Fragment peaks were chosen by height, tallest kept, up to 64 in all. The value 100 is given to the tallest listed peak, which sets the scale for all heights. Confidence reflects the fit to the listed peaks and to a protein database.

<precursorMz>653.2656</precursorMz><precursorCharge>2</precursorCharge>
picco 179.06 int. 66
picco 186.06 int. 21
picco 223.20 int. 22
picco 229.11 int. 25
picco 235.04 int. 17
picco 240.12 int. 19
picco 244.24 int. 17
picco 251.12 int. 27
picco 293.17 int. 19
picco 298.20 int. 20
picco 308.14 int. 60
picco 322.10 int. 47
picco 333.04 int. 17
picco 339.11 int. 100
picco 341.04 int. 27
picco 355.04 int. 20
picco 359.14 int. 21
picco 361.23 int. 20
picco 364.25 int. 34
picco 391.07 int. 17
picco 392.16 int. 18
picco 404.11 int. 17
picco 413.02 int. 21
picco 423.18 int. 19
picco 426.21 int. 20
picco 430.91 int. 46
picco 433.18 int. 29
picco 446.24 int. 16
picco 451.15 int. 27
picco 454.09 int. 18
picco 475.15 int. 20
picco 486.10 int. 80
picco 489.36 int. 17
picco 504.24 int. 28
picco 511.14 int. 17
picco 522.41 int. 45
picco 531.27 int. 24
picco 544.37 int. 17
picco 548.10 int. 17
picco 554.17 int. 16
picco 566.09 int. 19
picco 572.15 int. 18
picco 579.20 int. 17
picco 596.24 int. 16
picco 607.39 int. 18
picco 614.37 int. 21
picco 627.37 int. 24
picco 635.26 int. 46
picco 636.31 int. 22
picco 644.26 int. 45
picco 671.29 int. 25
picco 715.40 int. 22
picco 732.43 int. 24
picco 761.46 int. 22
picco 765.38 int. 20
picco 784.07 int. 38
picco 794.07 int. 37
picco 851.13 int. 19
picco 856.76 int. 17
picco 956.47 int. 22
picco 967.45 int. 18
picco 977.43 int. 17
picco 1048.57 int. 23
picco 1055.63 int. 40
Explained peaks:
ion	m/z
y1	179.06
y2	339.11
y3	486.10
y5	671.29
b3	322.10
b4	451.15
b6	635.26
b9	967.45
y4-H2O	596.24
b4-H2O	433.18
b5-H2O	504.24
a4	423.18
p-H2O^2	644.26
b6 13C	636.31
ID: SAYEALGQFC[+57.0215]C[+57.0215] [high]
PTMs: carbamidomethylation on C10 and carbamidomethylation on C11
Explained intensity: 33%
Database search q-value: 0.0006
Protein: Importin-4 (Ipo4, Q8VI75)
Protein's organism: Mus musculus
Order not shown by the fragments: S1-Y3, A5-L6, G7-Q8

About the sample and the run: Material from Mus musculus was analysed. Sample details: material: oncogene-expressing (E1A, HRas G12V) mouse embryonic fibroblasts; genotype: Rnf144b knockdown (shRNA); medium: DMEM with 10% FBS. Digestion was done with trypsin. Recorded with HCD fragmentation (instrument: Orbitrap Eclipse). Low-resolution MS/MS; allow 0.5 m/z on fragment masses.